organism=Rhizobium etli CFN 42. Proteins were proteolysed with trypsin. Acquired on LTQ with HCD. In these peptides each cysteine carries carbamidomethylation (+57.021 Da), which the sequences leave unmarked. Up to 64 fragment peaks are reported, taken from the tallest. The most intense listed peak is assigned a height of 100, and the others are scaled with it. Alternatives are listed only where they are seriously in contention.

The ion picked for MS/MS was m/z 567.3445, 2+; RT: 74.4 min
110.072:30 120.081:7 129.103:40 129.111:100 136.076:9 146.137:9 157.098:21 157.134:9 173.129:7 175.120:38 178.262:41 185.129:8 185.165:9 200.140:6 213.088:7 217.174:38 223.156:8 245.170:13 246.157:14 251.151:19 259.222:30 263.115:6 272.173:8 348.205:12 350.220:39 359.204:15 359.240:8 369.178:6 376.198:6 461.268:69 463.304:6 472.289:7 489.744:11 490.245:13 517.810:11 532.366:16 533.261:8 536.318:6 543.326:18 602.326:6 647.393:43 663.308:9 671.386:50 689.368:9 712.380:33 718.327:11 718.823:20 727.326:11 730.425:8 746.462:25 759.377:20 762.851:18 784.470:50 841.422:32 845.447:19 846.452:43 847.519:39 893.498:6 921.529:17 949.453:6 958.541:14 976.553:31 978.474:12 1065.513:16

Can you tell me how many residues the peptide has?
The peptide is 10 residues long.

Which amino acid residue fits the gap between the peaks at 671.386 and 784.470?
Difference 113.084, in line with leucine or isoleucine (L/I) (residue mass 113.084).

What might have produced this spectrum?
VLHLQALPSR (near certain, 99%)

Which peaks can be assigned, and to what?
110.072 immonium H | 175.120 y1 | 185.165 a2 | 350.220 b3 | 359.204 y3 | 461.268 y8²⁺ | 463.304 b4 | 472.289 y4 | 517.810 y9²⁺ | 543.326 y5 | 671.386 y6 | 784.470 y7 | 921.529 y8

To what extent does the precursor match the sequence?
Computed m/z 567.3431, giving +2.4 ppm error.